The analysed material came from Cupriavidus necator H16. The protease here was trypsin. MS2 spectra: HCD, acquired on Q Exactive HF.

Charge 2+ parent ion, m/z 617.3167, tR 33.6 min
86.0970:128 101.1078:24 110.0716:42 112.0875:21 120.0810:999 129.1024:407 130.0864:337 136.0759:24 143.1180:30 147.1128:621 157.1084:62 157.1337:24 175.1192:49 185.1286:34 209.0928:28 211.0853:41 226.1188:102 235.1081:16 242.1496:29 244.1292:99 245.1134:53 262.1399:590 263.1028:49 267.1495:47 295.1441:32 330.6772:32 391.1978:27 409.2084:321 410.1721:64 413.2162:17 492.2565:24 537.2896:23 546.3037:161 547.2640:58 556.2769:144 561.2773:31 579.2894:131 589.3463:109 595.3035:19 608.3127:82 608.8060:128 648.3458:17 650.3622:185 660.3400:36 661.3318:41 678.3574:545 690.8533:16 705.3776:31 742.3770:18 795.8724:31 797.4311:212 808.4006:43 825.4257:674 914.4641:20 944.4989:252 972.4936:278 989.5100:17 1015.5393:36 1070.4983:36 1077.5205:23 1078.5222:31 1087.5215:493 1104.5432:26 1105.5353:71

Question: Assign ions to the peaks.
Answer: 147.1128 is y1, 262.1399 is y2, 409.2084 is y3, 556.2769 is y4, 742.3770 is y6, 914.4641 is y8, 1077.5205 is y9, 492.2565 is b4, 579.2894 is b5, 678.3574 is b6, 825.4257 is b7, 413.2162 is b7^2+, 972.4936 is b8, 1087.5215 is b9, 129.1024 is y1-18, 130.0864 is y1-17, 244.1292 is y2-18, 245.1134 is y2-17, 391.1978 is y3-18, 561.2773 is b5-18, 660.3400 is b6-18, 661.3318 is b6-17, 330.6772 is b6-18^2+, 808.4006 is b7-17, 1070.4983 is b9-17, 650.3622 is a6, 797.4311 is a7, 944.4989 is a8, 608.3127 is precursor-18^2+, 608.8060 is precursor-17^2+, 235.1081 is FD-28 internal, 263.1028 is FD internal, 267.1495 is FF-28 internal, 295.1441 is FF internal, 410.1721 is FFD internal, 101.1078 is Imm-K, 112.0875 is Imm-R-17, 120.0810 is Imm-F, 136.0759 is Imm-Y, 1078.5222 is y9 iso1

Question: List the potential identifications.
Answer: RYTASVFFDK (99%)

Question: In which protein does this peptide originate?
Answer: Argininosuccinate lyase (argH, Q0K7M0), residues 27 to 36.

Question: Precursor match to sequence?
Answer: Taking 617.3168 as the calculated m/z, the error equals -0.1 ppm.

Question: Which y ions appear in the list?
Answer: y1, y2, y3, y4, y6, y8 and y9.

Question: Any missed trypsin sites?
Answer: 1, after R1.